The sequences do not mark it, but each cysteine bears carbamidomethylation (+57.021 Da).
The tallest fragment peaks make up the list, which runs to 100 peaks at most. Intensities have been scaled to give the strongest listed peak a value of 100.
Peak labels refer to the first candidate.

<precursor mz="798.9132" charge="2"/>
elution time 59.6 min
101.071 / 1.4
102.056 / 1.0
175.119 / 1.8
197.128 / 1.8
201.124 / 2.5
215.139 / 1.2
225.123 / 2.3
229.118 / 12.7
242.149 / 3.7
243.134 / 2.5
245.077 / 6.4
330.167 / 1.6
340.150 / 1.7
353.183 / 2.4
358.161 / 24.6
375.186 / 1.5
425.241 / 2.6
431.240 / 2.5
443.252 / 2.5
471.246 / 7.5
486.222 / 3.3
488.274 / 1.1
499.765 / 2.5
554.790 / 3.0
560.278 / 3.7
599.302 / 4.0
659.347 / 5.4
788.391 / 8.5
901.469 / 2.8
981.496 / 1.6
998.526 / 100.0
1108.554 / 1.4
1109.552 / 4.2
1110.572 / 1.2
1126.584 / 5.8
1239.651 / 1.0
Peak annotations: 101.071 is imm. Q, 102.056 is imm. E, 175.119 is y1, 201.124 is a2, 215.139 is int EL-CO, 225.123 is int EL-H2O, 229.118 is b2, 242.149 is int LQ, 243.134 is int EL, 245.077 is int DE, 330.167 is a3, 340.150 is b3-H2O, 358.161 is b3, 431.240 is y3, 443.252 is a4, 471.246 is b4, 486.222 is int DELQ, 499.765 is y8^2, 554.790 is y9-H2O^2, 560.278 is y4, 599.302 is b5, 659.347 is y5, 788.391 is y6, 901.469 is y7, 981.496 is y8-NH3, 998.526 is y8, 1109.552 is y9-NH3, 1126.584 is y9
Assignment: LDELQPIEVEQQR
Posterior probability: 99%
Mods: none; Precursor error: -2.3 ppm; Backbone bonds with an ion: 10 of 12

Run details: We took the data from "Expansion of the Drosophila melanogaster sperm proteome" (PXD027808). This sample is of Drosophila melanogaster origin. Sperm in LDS buffer with reducing agent, 1D SDS-PAGE, in-gel trypsin digestion; nano C18 EASY-spray column, 120 min acetonitrile gradient; Q Exactive, data-dependent Top 20 MS/MS. Experimental condition: strain: w1118; material: sperm from seminal vesicles; time: 7 days old; medium: cornmeal medium. The protease used was trypsin. MS instrument: Q Exactive.